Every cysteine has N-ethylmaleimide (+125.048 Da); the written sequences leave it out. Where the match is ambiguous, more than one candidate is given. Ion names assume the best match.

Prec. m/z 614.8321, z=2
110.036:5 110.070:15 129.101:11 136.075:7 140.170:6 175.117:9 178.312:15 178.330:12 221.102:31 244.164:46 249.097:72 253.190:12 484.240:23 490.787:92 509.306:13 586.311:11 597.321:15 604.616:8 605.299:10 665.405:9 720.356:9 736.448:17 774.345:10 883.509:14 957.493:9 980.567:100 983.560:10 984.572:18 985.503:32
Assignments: y2 +PK (244.164) | y5 +PPA (509.306) | y6 +R (665.405) | y7 +A (736.448) | y8 +F (883.509) | y9 +P (980.567) | y9^2+ (490.787) | b2 +(-17.03)-QH (249.097) | b6 (720.356) | b9 +PPA (985.503) | y1-18 (129.101) | b9-18^2+ (484.240) | a2 (221.102) | imm. H (110.070)
Assignment: (-17.03)-QHPFARPPAPK, high, 99%
Chemical formula: C58H85N17O13 | Calculated mass: 1227.6513 Da | Bond coverage: 6 of 10 | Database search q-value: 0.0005 | Residues whose order the peaks leave open: Q1-H2, P7-A9, P10-K11

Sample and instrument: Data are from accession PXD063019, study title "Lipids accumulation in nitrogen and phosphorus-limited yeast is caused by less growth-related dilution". Organisms in this study: Yarrowia lipolytica and Rhodotorula toruloides. Conditions of this sample: strain: IFO0880; material: cells; method: label-free data-dependent acquisition, Orbitrap Fusion Lumos. The digest was prepared with trypsin. Fragmented by HCD.